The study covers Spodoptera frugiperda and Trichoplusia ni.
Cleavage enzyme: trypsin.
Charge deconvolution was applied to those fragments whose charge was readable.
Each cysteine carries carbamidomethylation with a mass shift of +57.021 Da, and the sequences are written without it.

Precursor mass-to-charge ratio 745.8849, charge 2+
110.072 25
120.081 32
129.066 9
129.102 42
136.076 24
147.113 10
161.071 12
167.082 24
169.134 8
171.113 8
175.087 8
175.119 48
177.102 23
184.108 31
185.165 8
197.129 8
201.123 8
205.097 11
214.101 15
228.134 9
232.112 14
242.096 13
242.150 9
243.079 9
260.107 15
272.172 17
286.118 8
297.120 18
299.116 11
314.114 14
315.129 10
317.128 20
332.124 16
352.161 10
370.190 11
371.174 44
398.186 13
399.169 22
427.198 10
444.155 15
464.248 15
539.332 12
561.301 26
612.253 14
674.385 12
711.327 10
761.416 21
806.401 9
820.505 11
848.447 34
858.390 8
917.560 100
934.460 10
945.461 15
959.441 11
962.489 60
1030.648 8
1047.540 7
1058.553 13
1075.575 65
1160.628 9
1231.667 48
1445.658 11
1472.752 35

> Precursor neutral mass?
The calculation (m/z − 1.00728) × 2 returns 1489.755 Da.

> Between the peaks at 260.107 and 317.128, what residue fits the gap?
The gap amounts to 57.021; the matching residue is glycine (G) at residue mass 57.021.

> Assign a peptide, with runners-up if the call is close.
QMGVLNSSIGSLER 99%

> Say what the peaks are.
y1	175.119
a2	232.112
b2-H2O	242.096
b2-NH3	243.079
b2	260.107
b3-H2O	299.116
b3	317.128
b4-H2O	398.186
b4-NH3	399.169
y5	561.301
y6	674.385
y7	761.416
y8	848.447
y9-NH3	945.461
y9	962.489
y10-NH3	1058.553
y10	1075.575
y12	1231.667

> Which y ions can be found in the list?
y1, y5, y6, y7, y8, y9, y10 and y12.

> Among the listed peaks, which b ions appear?
b2 and b3.

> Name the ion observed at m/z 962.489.
m/z 962.489 is due to y9, that is, the last 9 residues (NSSIGSLER), charge 1+.